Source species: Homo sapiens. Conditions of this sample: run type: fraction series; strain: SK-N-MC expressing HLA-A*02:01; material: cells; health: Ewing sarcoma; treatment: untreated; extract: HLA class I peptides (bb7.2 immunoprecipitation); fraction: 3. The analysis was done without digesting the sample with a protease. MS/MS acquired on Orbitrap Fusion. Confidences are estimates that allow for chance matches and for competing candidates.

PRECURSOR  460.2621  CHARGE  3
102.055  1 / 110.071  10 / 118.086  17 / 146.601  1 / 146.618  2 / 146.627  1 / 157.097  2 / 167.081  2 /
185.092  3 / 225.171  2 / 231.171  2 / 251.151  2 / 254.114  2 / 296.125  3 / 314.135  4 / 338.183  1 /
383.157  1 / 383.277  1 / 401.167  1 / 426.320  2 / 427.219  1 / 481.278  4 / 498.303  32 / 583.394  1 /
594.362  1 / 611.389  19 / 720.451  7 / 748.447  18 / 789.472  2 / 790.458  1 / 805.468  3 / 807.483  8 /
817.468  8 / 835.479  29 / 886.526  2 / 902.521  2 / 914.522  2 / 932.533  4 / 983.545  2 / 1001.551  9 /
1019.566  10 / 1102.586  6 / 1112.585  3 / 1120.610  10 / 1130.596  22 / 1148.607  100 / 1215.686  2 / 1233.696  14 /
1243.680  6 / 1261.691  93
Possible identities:
* RLIDLHSPSEIV [0.99]
Explained intensity: 93%
Cleavages seen: 9 of 11
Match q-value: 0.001
From protein: Small ribosomal subunit protein uS10 (RPS20, P60866)
Organism: Homo sapiens
Neutral mass: 1377.764 Da
Order not fixed by the main ion series: R1-I3
What each peak is:
mz,ion
102.06,imm(E)
110.07,imm(H)
118.09,y1
157.10,internal SP-CO
167.08,internal SP-H2O
185.09,internal SP
231.17,y2
251.15,internal LH
296.13,internal PSE-H2O
314.14,internal PSE
338.18,internal LHS
383.28,b3
401.17,internal SPSE
427.22,internal PSEI
481.28,b4-NH3
498.30,b4
583.39,a5
594.36,b5-NH3
611.39,b5
720.45,a6
748.45,b6
807.48,a7
817.47,b7-H2O
835.48,b7
914.52,b8-H2O
932.53,b8
1001.55,b9-H2O
1019.57,b9
1120.61,a10
1130.60,b10-H2O
1148.61,b10
1233.70,a11
1243.68,b11-H2O
1261.69,b11